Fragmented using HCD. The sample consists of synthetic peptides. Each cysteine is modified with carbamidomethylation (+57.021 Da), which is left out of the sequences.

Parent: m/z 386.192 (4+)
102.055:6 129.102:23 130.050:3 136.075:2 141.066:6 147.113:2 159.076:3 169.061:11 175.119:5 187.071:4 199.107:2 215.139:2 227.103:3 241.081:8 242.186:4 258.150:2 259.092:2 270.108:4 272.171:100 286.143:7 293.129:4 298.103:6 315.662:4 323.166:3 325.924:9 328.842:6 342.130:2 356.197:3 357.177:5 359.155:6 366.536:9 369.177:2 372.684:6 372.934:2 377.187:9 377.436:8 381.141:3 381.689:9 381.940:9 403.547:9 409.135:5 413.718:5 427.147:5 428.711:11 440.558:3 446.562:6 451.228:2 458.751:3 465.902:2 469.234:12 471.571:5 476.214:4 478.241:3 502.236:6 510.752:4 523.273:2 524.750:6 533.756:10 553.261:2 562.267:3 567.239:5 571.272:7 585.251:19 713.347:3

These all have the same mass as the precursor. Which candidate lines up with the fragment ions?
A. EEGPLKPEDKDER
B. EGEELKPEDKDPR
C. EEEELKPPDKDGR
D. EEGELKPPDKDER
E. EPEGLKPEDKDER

Selected: B, EGEELKPEDKDPR.

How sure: firm, 99%
Peak assignments:
m/z 102.055: a1
m/z 159.076: a2
m/z 169.061: b2-H2O
m/z 175.119: y1
m/z 187.071: b2
m/z 199.107: internal PE-CO
m/z 227.103: internal PE
m/z 241.081: internal EE-H2O
m/z 242.186: internal LK
m/z 258.150: y4^2+
m/z 259.092: internal EE
m/z 272.171: y2
m/z 286.143: y7^3+
m/z 298.103: b3-H2O
m/z 315.662: y5^2+
m/z 328.842: y8^3+
m/z 342.130: internal PED
m/z 359.155: internal DKD
m/z 366.536: y9^3+
m/z 381.689: parent-H2O^4+
m/z 381.940: parent-H2O^4+ isotope
m/z 427.147: b4-H2O
m/z 428.711: y7^2+
m/z 471.571: y12^3+
m/z 585.251: internal PEDKD